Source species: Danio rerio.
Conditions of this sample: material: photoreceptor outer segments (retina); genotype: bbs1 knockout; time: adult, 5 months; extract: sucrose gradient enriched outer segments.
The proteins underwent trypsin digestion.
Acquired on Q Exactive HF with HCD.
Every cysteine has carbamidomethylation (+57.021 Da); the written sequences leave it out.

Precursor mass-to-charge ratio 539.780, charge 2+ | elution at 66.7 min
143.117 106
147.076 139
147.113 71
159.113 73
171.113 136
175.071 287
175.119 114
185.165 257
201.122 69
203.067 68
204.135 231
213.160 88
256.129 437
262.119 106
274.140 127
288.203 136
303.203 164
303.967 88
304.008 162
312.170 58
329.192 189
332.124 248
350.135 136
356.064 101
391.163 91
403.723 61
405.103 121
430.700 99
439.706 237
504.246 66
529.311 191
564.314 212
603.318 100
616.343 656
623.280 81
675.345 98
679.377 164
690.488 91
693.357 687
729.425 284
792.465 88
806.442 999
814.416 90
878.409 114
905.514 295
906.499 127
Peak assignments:
175.119 → y1 +R
329.192 → y3 +PG
529.311 → y5 +SI
616.343 → y6 +S
729.425 → y7 +L
203.067 → b2 +DS
350.135 → b3 +F
312.170 → y3-NH3
332.124 → b3-H2O
175.071 → a2
Top hit: DSFLSSIPGR
Assignment confidence: confident, 99%
Modifications: none
Formula: C47H75N13O16
Theoretical neutral mass: 1077.5455 Da
Share of listed intensity explained: 26%
Backbone bonds with an ion: 6 of 9
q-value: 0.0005
Probably mixed in: SSVLENFVGK, 2+, precursor 540.29. Ions: y1 147.113, y2 204.135, b3 274.140, y3 303.203, y5 564.314, y6 693.357, y7 806.442, y8 905.514